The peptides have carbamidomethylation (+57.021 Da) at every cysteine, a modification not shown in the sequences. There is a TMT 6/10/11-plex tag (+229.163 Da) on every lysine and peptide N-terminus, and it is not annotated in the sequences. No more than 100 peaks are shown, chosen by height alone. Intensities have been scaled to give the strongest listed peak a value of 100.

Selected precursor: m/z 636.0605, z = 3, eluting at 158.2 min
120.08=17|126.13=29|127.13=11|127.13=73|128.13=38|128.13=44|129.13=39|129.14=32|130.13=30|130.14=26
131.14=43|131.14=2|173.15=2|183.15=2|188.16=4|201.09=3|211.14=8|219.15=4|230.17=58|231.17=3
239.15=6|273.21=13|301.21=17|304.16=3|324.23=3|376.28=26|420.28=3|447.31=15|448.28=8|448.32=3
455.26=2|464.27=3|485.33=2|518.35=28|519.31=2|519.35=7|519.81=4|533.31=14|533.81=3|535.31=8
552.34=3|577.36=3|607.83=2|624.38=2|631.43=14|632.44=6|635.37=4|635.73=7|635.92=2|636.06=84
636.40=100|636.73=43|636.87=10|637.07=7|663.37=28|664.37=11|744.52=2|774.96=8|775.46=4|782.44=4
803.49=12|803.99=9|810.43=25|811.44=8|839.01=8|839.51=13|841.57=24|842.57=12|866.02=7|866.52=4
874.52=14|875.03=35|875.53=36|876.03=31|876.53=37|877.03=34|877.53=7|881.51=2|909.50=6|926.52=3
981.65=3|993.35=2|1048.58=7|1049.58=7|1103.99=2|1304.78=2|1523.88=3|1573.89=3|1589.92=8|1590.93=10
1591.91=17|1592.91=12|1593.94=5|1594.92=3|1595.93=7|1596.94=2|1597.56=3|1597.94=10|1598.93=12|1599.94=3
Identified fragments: immonium F = 120.08 | reporter = 126.13 | reporter = 127.13 | reporter = 127.13 | reporter = 128.13 | reporter = 128.13 | reporter = 129.13 | reporter = 129.14 | reporter = 130.13 | reporter = 130.14 | reporter = 131.14 | reporter = 131.14 | int. PL-CO = 183.15 | int. PL = 211.14 | whole tag = 230.17 | whole tag isotope = 231.17 | a1 = 273.21 | b1 = 301.21 | int. PLI = 324.23 | y1 = 376.28 | a2 = 420.28 | y2 = 447.31 | b2 = 448.28 | y2 isotope = 448.32 | y3 = 518.35 | y3 isotope = 519.35 | b7²⁺ = 533.31 | b7²⁺ isotope = 533.81 | b3 = 535.31 | y4 = 631.43 | y4 isotope = 632.44 | a4 = 635.37 | prec³⁺ = 636.06 | prec³⁺ isotope = 636.40 | prec³⁺ 2nd isotope = 636.73 | prec³⁺ 3rd isotope = 637.07 | b4 = 663.37 | b4 isotope = 664.37 | y5 = 744.52 | a5 = 782.44 | y12²⁺ = 803.49 | y12²⁺ isotope = 803.99 | b5 = 810.43 | b5 isotope = 811.44 | y6 = 841.57 | y6 isotope = 842.57 | a6 = 881.51 | b6 = 909.50 | b7-NH3 = 1048.58 | b7-NH3 isotope = 1049.58
First choice: AFSQFVRPLIAAK
Conf.: confident, 99%
Monoisotopic mass: 1905.1606 Da; Intensity explained: 71%; Protein match: Chromodomain-helicase-DNA-binding protein 4 (CHD4, Q14839); Protein positions: 180-192

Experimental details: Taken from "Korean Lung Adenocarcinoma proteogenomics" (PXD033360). The sample under study is from Homo sapiens. Sample conditions: material: lung tissue; clinical group: never-smoker lung adenocarcinoma without EGFR or ALK alteration; extract: tryptic peptides, high-pH reversed-phase fraction, global proteome; fraction: 11. Proteins were subjected to digestion with trypsin. Data were collected with HCD fragmentation on Q Exactive.